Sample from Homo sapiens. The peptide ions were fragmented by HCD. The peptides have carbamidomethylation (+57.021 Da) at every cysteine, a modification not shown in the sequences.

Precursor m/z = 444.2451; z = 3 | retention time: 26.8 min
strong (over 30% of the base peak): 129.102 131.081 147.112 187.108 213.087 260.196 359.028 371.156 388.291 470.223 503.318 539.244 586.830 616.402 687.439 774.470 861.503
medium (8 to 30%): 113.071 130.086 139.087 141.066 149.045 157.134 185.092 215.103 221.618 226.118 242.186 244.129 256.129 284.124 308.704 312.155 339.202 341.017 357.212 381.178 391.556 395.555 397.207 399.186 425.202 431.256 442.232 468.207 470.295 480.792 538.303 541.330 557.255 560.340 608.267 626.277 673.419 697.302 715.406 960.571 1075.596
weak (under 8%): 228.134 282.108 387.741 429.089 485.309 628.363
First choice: GTPDVSSALDKLK
Assignment confidence: almost certain, 99%
Molecular formula: C57H99N15O21; Calculated mass: 1329.7140 Da; Explained intensity: 76%; From protein: Apolipoprotein C-I (APOC1, P02654); Position in protein: 26-38; Precursor neutral mass: 1329.713 Da
Peak identities: 129.102 (y1-H2O), 130.086 (y1-NH3), 131.081 (a2), 141.066 (b2-H2O), 147.112 (y1), 185.092 (internal PD-CO), 187.108 (internal VS), 213.087 (internal PD), 215.103 (internal DV), 228.134 (a3), 242.186 (y2-H2O), 244.129 (internal DK), 256.129 (b3), 260.196 (y2), 308.704 (y5 2+), 312.155 (internal PDV), 357.212 (internal LDK), 371.156 (b4), 387.741 (y7 2+), 388.291 (y3), 391.556 (y11 3+), 399.186 (internal PDVS), 431.256 (y8 2+), 442.232 (a5), 470.223 (b5), 470.295 (internal LDKL), 480.792 (y9 2+), 485.309 (y4-H2O), 503.318 (y4), 538.303 (y10 2+), 539.244 (b6-H2O), 557.255 (b6), 586.830 (y11 2+), 616.402 (y5), 626.277 (b7-H2O), 687.439 (y6), 774.470 (y7), 861.503 (y8), 960.571 (y9), 1075.596 (y10)